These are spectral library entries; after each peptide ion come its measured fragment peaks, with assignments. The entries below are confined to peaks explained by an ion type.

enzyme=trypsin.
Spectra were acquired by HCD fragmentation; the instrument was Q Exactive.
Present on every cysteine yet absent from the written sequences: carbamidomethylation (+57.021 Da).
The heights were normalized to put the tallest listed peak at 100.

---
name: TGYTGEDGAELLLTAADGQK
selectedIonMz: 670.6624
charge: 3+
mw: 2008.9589
peak_list:
  - {mz: 147.113, intensity: 15.09, ion: "y1"}
  - {mz: 159.076, intensity: 8.59, ion: "b2"}
  - {mz: 187.144, intensity: 8.03, ion: "internal-LT-CO"}
  - {mz: 197.128, intensity: 15.66, ion: "internal-LT-H2O"}
  - {mz: 199.180, intensity: 24.37, ion: "internal-LL-CO"}
  - {mz: 215.139, intensity: 18.85, ion: "internal-LT"}
  - {mz: 227.175, intensity: 20.22, ion: "internal-LL"}
  - {mz: 243.132, intensity: 9.89, ion: "internal-EL"}
  - {mz: 332.192, intensity: 24.31, ion: "y3"}
  - {mz: 447.221, intensity: 14.03, ion: "y4"}
  - {mz: 518.257, intensity: 33.97, ion: "y5"}
  - {mz: 589.293, intensity: 52.22, ion: "y6"}
  - {mz: 672.325, intensity: 7.83, ion: "y7-H2O"}
  - {mz: 690.341, intensity: 100.00, ion: "y7"}
  - {mz: 785.417, intensity: 11.43, ion: "y8-H2O"}
  - {mz: 803.424, intensity: 68.43, ion: "y8"}
  - {mz: 852.329, intensity: 8.31, ion: "b9"}
  - {mz: 916.513, intensity: 20.10, ion: "y9"}
  - {mz: 926.451, intensity: 15.80, ion: "y18^2"}
  - {mz: 981.376, intensity: 48.17, ion: "b10"}
  - {mz: 1076.451, intensity: 14.50, ion: "b11-H2O"}
  - {mz: 1094.458, intensity: 35.72, ion: "b11"}
  - {mz: 1189.537, intensity: 8.03, ion: "b12-H2O"}
  - {mz: 1207.544, intensity: 14.73, ion: "b12"}
Confidence in the match: 0.99

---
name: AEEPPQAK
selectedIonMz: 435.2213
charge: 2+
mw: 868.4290
peak_list:
  - {mz: 70.066, intensity: 17.70, ion: "immonium P"}
  - {mz: 84.045, intensity: 7.26, ion: "immonium E-H2O"}
  - {mz: 84.081, intensity: 20.51, ion: "immonium K-NH3"}
  - {mz: 101.071, intensity: 2.20, ion: "immonium Q"}
  - {mz: 102.055, intensity: 28.34, ion: "immonium E"}
  - {mz: 129.102, intensity: 21.85, ion: "y1-H2O"}
  - {mz: 130.086, intensity: 4.52, ion: "y1-NH3"}
  - {mz: 147.113, intensity: 11.55, ion: "y1"}
  - {mz: 173.092, intensity: 100.00, ion: "a2"}
  - {mz: 201.087, intensity: 97.51, ion: "b2"}
  - {mz: 201.123, intensity: 4.53, ion: "y2-NH3"}
  - {mz: 218.149, intensity: 9.77, ion: "y2"}
  - {mz: 226.119, intensity: 6.80, ion: "internal-PQ"}
  - {mz: 241.082, intensity: 5.08, ion: "internal-EE-H2O"}
  - {mz: 259.091, intensity: 4.14, ion: "internal-EE"}
  - {mz: 270.661, intensity: 18.93, ion: "y5^2"}
  - {mz: 297.156, intensity: 3.48, ion: "internal-PQA"}
  - {mz: 323.172, intensity: 5.03, ion: "internal-PPQ"}
  - {mz: 329.185, intensity: 1.99, ion: "y3-NH3"}
  - {mz: 330.129, intensity: 5.81, ion: "b3"}
  - {mz: 346.208, intensity: 6.00, ion: "y3"}
  - {mz: 394.208, intensity: 2.17, ion: "internal-PPQA"}
  - {mz: 425.254, intensity: 3.62, ion: "y4-H2O"}
  - {mz: 443.261, intensity: 31.03, ion: "y4"}
  - {mz: 540.313, intensity: 93.85, ion: "y5"}
  - {mz: 651.344, intensity: 19.41, ion: "y6-H2O"}
  - {mz: 669.358, intensity: 15.53, ion: "y6"}
Confidence in the match: 0.99

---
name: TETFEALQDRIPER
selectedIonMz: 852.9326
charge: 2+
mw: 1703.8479
peak_list:
  - {mz: 120.081, intensity: 7.36, ion: "immonium F"}
  - {mz: 175.119, intensity: 100.00, ion: "y1"}
  - {mz: 203.102, intensity: 6.29, ion: "a2"}
  - {mz: 384.188, intensity: 25.16, ion: "y3-NH3"}
  - {mz: 401.214, intensity: 56.68, ion: "y3"}
  - {mz: 514.299, intensity: 27.10, ion: "y4"}
  - {mz: 549.307, intensity: 69.04, ion: "y9^2"}
  - {mz: 608.255, intensity: 6.27, ion: "b5"}
  - {mz: 661.283, intensity: 8.05, ion: "b6-H2O"}
  - {mz: 670.397, intensity: 98.22, ion: "y5"}
  - {mz: 679.290, intensity: 8.56, ion: "b6"}
  - {mz: 737.885, intensity: 72.26, ion: "y12^2"}
  - {mz: 768.394, intensity: 18.34, ion: "y6-NH3"}
  - {mz: 774.367, intensity: 6.15, ion: "b7-H2O"}
  - {mz: 792.378, intensity: 7.16, ion: "b7"}
  - {mz: 843.924, intensity: 59.64, ion: "p-H2O^2"}
  - {mz: 896.459, intensity: 22.68, ion: "y7-NH3"}
  - {mz: 1009.539, intensity: 8.35, ion: "y8-NH3"}
  - {mz: 1035.461, intensity: 33.23, ion: "b9"}
  - {mz: 1080.572, intensity: 20.41, ion: "y9-NH3"}
  - {mz: 1191.573, intensity: 21.08, ion: "b10"}
  - {mz: 1209.618, intensity: 17.31, ion: "y10-NH3"}
  - {mz: 1304.639, intensity: 32.39, ion: "b11"}
  - {mz: 1356.695, intensity: 7.84, ion: "y11-NH3"}
  - {mz: 1530.736, intensity: 52.57, ion: "b13"}
Confidence in the match: 0.99

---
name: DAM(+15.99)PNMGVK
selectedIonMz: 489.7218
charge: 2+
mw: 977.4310
peak_list:
  - {mz: 70.066, intensity: 34.63, ion: "immonium P"}
  - {mz: 72.082, intensity: 77.73, ion: "immonium V"}
  - {mz: 84.081, intensity: 21.73, ion: "immonium K-NH3"}
  - {mz: 88.040, intensity: 13.30, ion: "a1"}
  - {mz: 129.102, intensity: 41.79, ion: "y1-H2O"}
  - {mz: 130.086, intensity: 15.53, ion: "y1-NH3"}
  - {mz: 147.113, intensity: 29.99, ion: "y1"}
  - {mz: 159.076, intensity: 29.33, ion: "a2"}
  - {mz: 187.071, intensity: 26.58, ion: "b2"}
  - {mz: 270.108, intensity: 15.65, ion: "b3-CH4SO"}
  - {mz: 303.204, intensity: 9.89, ion: "y3"}
  - {mz: 316.095, intensity: 8.05, ion: "b3-H2O"}
  - {mz: 334.106, intensity: 21.71, ion: "b3"}
  - {mz: 364.692, intensity: 22.30, ion: "y7-CH4SO^2"}
  - {mz: 396.690, intensity: 14.44, ion: "y7^2"}
  - {mz: 434.243, intensity: 7.48, ion: "y4"}
  - {mz: 457.721, intensity: 18.26, ion: "p-CH4SO^2"}
  - {mz: 645.338, intensity: 100.00, ion: "y6"}
Confidence in the match: 0.98

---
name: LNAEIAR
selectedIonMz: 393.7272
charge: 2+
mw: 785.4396
peak_list:
  - {mz: 84.045, intensity: 8.64, ion: "immonium E-H2O"}
  - {mz: 86.097, intensity: 100.00, ion: "immonium L/I"}
  - {mz: 87.056, intensity: 1.35, ion: "immonium N"}
  - {mz: 102.055, intensity: 3.63, ion: "immonium E"}
  - {mz: 157.134, intensity: 2.69, ion: "internal-IA-CO"}
  - {mz: 158.092, intensity: 3.31, ion: "y1-NH3"}
  - {mz: 173.092, intensity: 6.85, ion: "internal-AE-CO"}
  - {mz: 175.119, intensity: 16.75, ion: "y1"}
  - {mz: 185.128, intensity: 2.36, ion: "internal-IA"}
  - {mz: 186.087, intensity: 2.47, ion: "internal-NA"}
  - {mz: 200.139, intensity: 3.96, ion: "a2"}
  - {mz: 201.088, intensity: 4.39, ion: "internal-AE"}
  - {mz: 211.107, intensity: 10.35, ion: "b2-NH3"}
  - {mz: 228.134, intensity: 16.49, ion: "b2"}
  - {mz: 229.131, intensity: 2.83, ion: "y2-NH3"}
  - {mz: 246.156, intensity: 9.40, ion: "y2"}
  - {mz: 299.170, intensity: 3.42, ion: "b3"}
  - {mz: 359.239, intensity: 22.81, ion: "y3"}
  - {mz: 411.188, intensity: 2.16, ion: "b4-NH3"}
  - {mz: 488.281, intensity: 10.72, ion: "y4"}
  - {mz: 559.319, intensity: 35.62, ion: "y5"}
  - {mz: 656.337, intensity: 7.59, ion: "y6-NH3"}
  - {mz: 673.362, intensity: 15.38, ion: "y6"}
Confidence in the match: 0.99